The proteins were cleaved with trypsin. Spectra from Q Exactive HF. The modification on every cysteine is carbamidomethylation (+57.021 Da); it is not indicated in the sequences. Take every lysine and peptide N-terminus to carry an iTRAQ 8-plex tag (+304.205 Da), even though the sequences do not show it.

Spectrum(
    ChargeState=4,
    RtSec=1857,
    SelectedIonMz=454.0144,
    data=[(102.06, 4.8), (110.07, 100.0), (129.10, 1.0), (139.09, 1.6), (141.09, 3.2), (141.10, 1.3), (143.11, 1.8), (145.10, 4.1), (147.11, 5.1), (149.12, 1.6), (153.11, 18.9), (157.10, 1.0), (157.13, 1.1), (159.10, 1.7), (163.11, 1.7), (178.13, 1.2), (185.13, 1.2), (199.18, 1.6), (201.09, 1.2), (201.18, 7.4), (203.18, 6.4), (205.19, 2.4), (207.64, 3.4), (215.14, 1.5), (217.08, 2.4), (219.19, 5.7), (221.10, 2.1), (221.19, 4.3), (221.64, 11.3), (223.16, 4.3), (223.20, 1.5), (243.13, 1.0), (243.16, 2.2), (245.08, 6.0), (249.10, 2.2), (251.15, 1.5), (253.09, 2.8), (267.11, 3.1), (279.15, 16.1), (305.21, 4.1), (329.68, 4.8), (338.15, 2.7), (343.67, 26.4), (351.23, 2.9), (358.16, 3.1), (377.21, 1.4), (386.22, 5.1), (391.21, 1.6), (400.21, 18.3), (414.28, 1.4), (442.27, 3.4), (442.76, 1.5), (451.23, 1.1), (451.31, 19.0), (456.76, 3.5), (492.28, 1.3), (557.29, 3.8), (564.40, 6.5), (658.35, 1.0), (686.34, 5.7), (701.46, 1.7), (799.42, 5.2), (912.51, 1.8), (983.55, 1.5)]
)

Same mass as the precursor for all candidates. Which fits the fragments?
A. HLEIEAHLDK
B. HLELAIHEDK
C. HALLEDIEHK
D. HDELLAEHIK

Answer: D
Matched b and y ions by option: 3 for A, 3 for B, 5 for C and 16 for D.

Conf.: 99%
What each peak is: 451.31 y1; 564.40 y2; 701.46 y3; 351.23 y3++; 442.27 b1; 221.64 b1++; 557.29 b2; 279.15 b2++; 686.34 b3; 343.67 b3++; 799.42 b4; 400.21 b4++; 912.51 b5; 456.76 b5++; 983.55 b6; 492.28 b6++; 442.76 y5-NH3++; 391.21 b4-H2O++; 414.28 a1; 658.35 a3; 157.13 LA-CO internal; 185.13 LA internal; 201.09 AE internal; 217.08 DE-CO internal; 223.16 HI-CO internal; 243.13 EL internal; 245.08 DE internal; 249.10 EH-H2O internal; 251.15 HI internal; 267.11 EH internal; 358.16 DEL internal; 102.06 immonium E; 110.07 immonium H